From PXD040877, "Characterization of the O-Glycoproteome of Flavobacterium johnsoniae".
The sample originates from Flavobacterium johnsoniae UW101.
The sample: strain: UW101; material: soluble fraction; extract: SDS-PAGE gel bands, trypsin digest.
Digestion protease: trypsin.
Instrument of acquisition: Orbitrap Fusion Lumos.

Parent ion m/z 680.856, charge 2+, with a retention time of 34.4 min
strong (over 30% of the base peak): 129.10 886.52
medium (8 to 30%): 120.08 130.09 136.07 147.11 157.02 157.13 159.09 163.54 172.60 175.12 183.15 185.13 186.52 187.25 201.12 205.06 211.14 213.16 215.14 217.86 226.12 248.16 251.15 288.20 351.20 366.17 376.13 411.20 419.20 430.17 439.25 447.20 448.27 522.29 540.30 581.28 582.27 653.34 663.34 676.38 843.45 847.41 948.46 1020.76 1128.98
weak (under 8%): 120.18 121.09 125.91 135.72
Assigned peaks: 147.11 (y1); 248.16 (y2); 448.27 (y4); 676.38 (y6); 886.52 (y8); 205.06 (b2); 376.13 (b4); 129.10 (y1-H2O); 130.09 (y1-NH3); 411.20 (b5-CH4SO); 439.25 (int. PILD); 540.30 (int. PILDT)
Best match: M[Oxidation]GNGVPILDTVTK (0.99)
Mods: oxidation on M1
Elemental formula: C58H101N15O20S
Backbone bonds with an ion: 7 of 12
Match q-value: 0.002
Source protein: Pseudouridine synthase (Fjoh_0236, A5FNF2)
Protein's organism: Flavobacterium johnsoniae
Residues the ladder does not order: M1-G2, N3-G4, P6-I7, L8-D9, T10-V11